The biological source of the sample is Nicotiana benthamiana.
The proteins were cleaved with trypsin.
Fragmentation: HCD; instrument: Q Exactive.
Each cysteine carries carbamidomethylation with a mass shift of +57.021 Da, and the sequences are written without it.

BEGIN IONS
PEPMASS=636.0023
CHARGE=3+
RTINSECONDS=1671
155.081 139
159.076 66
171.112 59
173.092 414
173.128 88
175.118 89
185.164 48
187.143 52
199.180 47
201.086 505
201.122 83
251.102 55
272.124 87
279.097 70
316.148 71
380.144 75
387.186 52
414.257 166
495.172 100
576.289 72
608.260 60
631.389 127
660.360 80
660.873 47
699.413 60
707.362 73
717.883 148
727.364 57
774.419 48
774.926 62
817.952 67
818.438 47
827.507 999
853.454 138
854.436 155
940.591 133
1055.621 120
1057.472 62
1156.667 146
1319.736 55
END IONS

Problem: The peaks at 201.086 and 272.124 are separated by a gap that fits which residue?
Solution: Here the gap is 71.038, a match for alanine (A) with its residue mass of 71.037.

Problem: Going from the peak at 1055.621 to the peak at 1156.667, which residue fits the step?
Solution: The residue mass of threonine (T) is 101.048, which matches the gap of 101.046.

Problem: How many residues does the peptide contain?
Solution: A total of 17 residues.

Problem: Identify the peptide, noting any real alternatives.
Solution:
1. AEASLDYTDIPVSQIRK - 99%

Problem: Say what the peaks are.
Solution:
159.076: internal-AS
173.092: a(2)+
173.128: internal-SL-CO
201.086: b(2)+
201.122: internal-SL
251.102: internal-DY-CO
272.124: b(3)+
279.097: internal-DY
316.148: internal-SLD
380.144: internal-DYT
387.186: internal-ASLD
414.257: y(7)++
495.172: internal-DYTD
631.389: y(5)+
660.360: y(11)++
717.883: y(12)++
774.419: y(13)++
774.926: y(13)++ isotope
827.507: y(7)+
853.454: y(15)++
940.591: y(8)+
1055.621: y(9)+
1156.667: y(10)+
1319.736: y(11)+

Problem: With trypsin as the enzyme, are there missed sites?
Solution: Total missed: 1 (after R16).

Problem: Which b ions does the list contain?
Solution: b2 and b3.